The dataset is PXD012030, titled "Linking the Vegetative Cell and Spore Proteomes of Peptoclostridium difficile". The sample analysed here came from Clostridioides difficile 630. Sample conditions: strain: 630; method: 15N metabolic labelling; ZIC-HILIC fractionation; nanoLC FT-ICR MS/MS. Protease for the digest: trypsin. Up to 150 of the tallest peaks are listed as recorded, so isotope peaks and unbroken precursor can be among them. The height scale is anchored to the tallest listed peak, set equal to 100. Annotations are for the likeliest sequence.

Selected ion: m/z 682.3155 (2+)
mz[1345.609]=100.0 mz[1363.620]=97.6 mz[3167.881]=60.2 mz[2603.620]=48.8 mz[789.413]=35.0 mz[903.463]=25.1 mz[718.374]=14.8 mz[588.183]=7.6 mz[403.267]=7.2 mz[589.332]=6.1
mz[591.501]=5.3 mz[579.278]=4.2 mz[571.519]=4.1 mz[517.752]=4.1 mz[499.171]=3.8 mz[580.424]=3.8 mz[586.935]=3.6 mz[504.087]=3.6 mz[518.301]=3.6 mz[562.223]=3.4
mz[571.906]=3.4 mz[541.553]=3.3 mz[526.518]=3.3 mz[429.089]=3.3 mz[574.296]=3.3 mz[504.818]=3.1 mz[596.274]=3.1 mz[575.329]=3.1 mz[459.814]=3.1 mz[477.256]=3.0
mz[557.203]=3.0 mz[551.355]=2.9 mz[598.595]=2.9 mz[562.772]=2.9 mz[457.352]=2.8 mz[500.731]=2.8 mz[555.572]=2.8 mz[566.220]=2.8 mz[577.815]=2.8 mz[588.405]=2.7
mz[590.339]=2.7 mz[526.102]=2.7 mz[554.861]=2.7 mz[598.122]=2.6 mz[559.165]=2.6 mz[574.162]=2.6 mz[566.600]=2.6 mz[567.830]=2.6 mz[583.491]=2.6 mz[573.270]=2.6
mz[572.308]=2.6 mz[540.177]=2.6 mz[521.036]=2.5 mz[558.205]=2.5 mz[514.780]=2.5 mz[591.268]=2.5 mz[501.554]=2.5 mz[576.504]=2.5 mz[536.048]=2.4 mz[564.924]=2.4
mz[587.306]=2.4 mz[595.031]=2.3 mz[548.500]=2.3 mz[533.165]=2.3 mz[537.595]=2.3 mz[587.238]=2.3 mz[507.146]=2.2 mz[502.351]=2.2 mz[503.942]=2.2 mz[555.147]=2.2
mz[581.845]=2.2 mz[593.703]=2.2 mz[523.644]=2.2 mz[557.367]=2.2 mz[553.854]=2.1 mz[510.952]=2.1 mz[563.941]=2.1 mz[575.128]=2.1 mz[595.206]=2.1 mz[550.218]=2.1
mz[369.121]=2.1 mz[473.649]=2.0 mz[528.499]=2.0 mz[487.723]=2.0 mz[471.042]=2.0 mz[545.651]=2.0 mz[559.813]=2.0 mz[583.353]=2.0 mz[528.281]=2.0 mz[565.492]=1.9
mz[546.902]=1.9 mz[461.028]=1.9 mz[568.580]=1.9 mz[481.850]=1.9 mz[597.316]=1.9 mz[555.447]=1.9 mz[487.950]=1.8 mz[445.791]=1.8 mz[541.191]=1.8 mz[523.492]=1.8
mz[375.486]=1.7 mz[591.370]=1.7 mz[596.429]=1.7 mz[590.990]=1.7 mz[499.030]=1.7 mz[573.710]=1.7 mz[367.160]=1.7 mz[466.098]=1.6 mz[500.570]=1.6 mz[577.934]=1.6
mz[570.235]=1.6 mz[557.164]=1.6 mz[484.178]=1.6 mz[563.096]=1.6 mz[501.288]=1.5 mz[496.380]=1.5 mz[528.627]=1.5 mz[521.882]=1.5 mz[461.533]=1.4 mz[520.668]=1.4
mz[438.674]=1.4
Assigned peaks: 403.267 = y3 +KQK, 589.332 = y5 +AD, 718.374 = y6 +E, 789.413 = y7 +A, 903.463 = y8 +N, 517.752 = y9²⁺ +M, 572.308 = y5-NH3, 573.270 = y10-H2O²⁺, 557.203 = b5-H2O, 1363.620 = parent, 590.339 = y5 M+1
Possible peptides:
1. EAEMNAEADKQK, probability 0.99
Mods: none | Molecular formula: C54H90N16O23S | Precursor error: +5.8 ppm | Intensity explained: 30% | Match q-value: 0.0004 | Source protein: Chaperone protein DnaK (dnaK, Q182E8) | Location: 490-501